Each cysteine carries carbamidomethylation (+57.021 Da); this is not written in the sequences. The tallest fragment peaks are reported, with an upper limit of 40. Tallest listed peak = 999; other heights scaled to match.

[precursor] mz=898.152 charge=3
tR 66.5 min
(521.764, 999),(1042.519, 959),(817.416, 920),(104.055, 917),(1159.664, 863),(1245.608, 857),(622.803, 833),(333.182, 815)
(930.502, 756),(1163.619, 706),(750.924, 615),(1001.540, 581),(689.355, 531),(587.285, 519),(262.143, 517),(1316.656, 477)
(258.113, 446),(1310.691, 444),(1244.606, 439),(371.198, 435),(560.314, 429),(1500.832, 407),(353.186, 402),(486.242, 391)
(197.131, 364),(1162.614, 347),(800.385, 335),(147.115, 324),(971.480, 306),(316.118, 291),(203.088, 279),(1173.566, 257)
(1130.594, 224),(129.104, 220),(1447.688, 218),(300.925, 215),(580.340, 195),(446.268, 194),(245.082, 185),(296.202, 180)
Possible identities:
  [+27.9949]-GNVPSHTEIDSVVAVPALFLQEVSR (10%)
  GNVPS[+27.9949]HTEIDSVVAVPALFLQEVSR (5%)
  PKDSESLAIDILTFLTGISSRDGEK (5%)
  GNVPSHTEIDS[+27.9949]VVAVPALFLQEVSR (5%)
  another sequence or form (75%)
Precursor neutral mass: 2691.434 Da
Peak identities (first sequence): 1159.664 y10

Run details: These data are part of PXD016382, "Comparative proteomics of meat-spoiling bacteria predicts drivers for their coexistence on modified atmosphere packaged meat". The sample: material: bacterial cells; medium: meat simulation medium; time: exponential growth phase. Digest: trypsin. MS/MS on Q Exactive HF-X, fragmentation by HCD.